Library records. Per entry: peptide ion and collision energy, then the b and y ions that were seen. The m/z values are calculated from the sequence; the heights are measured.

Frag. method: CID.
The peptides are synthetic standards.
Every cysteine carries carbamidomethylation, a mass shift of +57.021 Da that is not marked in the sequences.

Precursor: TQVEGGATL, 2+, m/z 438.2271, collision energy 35
132.102 15 y1
230.114 8 b2
233.150 34 y2
304.187 16 y3
329.182 22 b3
361.208 5 y4
418.230 51 y5
458.225 59 b4
515.246 8 b5
547.272 30 y6
572.267 28 b6
643.305 55 b7
646.341 12 y7
744.352 100 b8
774.399 1 y8

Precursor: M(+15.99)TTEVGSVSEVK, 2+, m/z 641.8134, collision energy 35
246.181 11 y2
249.090 19 b2
350.138 5 b3
353.193 2 y7 2+
375.224 8 y3
462.256 34 y4
467.248 5 y9 2+
479.181 19 b4
517.772 4 y10 2+
561.324 12 y5
568.296 4 y11 2+
578.249 52 b5
635.271 6 b6
648.356 5 y6
705.378 100 y7
722.303 5 b7
804.446 56 y8
821.371 11 b8
908.403 7 b9
933.489 28 y9
1034.536 39 y10
1037.446 11 b10
1135.584 7 y11
1136.514 14 b11

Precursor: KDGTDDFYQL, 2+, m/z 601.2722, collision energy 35
244.129 2 b2
259.116 1 b5 2+
260.160 13 y2
301.151 1 b3
390.164 1 b7 2+
402.198 2 b4
423.224 8 y3
471.696 15 b8 2+
517.225 8 b5
535.725 100 b9 2+
570.292 6 y4
632.252 8 b6
685.319 2 y5
779.321 31 b7
800.346 1 y6
901.394 1 y7
942.384 65 b8
958.415 2 y8
1070.443 30 b9
1073.442 5 y9